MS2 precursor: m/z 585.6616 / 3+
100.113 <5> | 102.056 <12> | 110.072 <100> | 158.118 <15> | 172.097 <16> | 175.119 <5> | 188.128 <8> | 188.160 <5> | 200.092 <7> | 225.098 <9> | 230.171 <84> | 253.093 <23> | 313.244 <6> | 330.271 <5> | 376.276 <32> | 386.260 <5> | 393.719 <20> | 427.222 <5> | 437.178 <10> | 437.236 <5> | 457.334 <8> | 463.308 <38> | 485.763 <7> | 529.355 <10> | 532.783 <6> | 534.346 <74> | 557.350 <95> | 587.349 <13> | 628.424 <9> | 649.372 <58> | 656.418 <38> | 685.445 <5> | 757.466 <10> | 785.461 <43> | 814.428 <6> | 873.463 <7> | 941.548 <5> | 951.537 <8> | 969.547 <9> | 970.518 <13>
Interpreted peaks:
ion	m/z
immonium E	102.056
immonium H	110.072
internal-SH	225.098
intact tag	230.171
internal-HD	253.093
y_1	376.276
y_5++	393.719
internal-PSHD	437.178
y_6++	437.236
y_2	463.308
y_7++	485.763
a_2	529.355
y_3	534.346
b_2	557.350
a_3	628.424
y_4	649.372
b_3	656.418
a_4	757.466
b_4	785.461
y_6	873.463
a_6	941.548
b_6-H2O	951.537
b_6	969.547
y_7	970.518
Top candidate: [TMT6plex]-VK[Succinyl]VEPSHDASK[TMT6plex] (90%)
Elemental formula: C71[13C]8H129N17[15N]2O25
Calculated mass: 1753.9616 Da
Intensity explained: 86%
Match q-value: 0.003
Source protein: Filamin-A (Flna, Q8BTM8)
Location: 864-874
Order not fixed by the main ion series: V1-K2

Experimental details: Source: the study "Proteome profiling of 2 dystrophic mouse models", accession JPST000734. The biological source of the sample is Mus musculus. Recorded for this sample: strain: C57BL/6 background; material: tibialis anterior muscle; health: mixed: healthy and Duchenne muscular dystrophy models; time: 16 weeks of age; multiplexed genotypes: wild type, mdx, mdx52 (3 mice each); fraction: IEF fraction 54. For digestion, trypsin was used. MS/MS on Q Exactive, fragmentation by HCD.